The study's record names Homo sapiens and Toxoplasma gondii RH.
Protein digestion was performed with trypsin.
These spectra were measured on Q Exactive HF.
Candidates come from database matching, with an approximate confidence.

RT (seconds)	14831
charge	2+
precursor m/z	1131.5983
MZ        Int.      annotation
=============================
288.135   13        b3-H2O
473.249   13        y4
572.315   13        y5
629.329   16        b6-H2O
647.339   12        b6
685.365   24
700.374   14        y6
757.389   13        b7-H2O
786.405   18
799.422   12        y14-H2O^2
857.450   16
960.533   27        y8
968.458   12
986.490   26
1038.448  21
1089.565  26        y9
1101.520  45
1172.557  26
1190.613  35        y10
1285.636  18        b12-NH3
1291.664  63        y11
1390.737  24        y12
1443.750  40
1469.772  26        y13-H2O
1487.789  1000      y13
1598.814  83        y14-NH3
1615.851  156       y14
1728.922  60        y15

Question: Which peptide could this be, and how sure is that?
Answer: GTFVELQPVTTEFLQVSNPR
Confidence: near certain, 99%

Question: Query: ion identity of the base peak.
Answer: The signal at m/z 1487.789 is annotated y13: the last 13 residues (PVTTEFLQVSNPR), charge 1+.

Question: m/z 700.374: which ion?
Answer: m/z 700.374 = y6; the last 6 residues (QVSNPR), charge 1+.

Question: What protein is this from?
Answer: Ubiquitin fusion degradation domain-containing protein (BN1205_017800, A0A125YHC7, Toxoplasma gondii), residues 120 to 139.